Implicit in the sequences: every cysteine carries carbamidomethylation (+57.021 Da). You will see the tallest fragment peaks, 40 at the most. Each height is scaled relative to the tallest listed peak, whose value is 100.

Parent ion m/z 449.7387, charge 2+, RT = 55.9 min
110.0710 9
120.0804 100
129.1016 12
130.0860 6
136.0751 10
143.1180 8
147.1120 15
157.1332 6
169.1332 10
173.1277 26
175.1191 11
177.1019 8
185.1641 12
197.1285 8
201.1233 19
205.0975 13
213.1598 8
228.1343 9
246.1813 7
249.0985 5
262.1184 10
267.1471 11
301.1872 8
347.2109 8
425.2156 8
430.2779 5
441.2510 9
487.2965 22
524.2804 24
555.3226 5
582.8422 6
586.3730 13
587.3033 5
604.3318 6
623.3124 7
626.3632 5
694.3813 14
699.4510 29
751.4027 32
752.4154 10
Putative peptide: FGGIVYSR
Probability: 99%
Monoisotopic mass: 897.4709 Da
Matched intensity: 48%
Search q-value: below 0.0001
Order not shown by the fragments: Y6-S7
Interpreted peaks: 175.1191 (y1), 425.2156 (y3), 524.2804 (y4), 694.3813 (y6), 751.4027 (y7), 205.0975 (b2), 262.1184 (b3), 177.1019 (a2), 185.1641 (int IV-CO), 213.1598 (int IV), 228.1343 (int GGI), 120.0804 (F immonium), 136.0751 (Y immonium)

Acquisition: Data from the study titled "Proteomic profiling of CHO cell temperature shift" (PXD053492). The sample was prepared from Cricetulus griseus. Sample conditions: strain: CHO-K1 (monoclonal antibody producing); material: cells; medium: SFM-II; treatment: temperature shift to 31 °C. The protease here was trypsin. Measured on Orbitrap Eclipse (HCD).